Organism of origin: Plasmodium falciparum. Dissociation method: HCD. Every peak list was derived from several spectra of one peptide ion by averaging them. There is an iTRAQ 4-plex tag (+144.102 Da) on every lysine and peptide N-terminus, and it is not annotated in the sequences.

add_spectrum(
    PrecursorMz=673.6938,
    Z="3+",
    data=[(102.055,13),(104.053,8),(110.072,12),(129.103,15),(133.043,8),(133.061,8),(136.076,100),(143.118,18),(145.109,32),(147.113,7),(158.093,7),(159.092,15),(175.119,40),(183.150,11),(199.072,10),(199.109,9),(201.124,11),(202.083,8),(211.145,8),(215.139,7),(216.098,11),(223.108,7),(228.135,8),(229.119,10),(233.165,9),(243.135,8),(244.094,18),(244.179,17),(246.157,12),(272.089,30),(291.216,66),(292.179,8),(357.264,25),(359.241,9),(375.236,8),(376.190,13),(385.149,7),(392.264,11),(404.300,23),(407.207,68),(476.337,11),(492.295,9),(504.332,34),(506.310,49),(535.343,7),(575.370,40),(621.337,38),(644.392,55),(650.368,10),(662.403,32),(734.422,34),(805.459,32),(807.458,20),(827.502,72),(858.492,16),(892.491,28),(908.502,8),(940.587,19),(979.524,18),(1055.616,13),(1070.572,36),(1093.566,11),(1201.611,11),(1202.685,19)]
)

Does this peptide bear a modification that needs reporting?
No, none.

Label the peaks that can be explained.
y1 +R at 175.119 | y2 +A at 246.157 | y3 +I at 359.241 | y4 +F at 506.310 | y5 +D at 621.337 | y6 +L at 734.422 | y7 +A at 805.459 | y8 +S at 892.491 | y9 +S at 979.524 | y10 +N at 1093.566 | b1 +V at 244.179 | b2 +I at 357.264 | b3 +F at 504.332 | b4 +A at 575.370 | b5 +S at 662.403 | y1-NH3 at 158.093 | b5-H2O at 644.392 | b6-H2O at 807.458 | b7-H2O at 908.502 | a3 at 476.337 | int. LD-CO at 201.124 | int. NS at 202.083 | int. TN at 216.098 | int. LD at 229.119 | int. LDF at 376.190 | immonium Y at 136.076 | cleaved tag at 145.109

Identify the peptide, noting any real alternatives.
#1 VIFASYTNSSALDFIAR 99%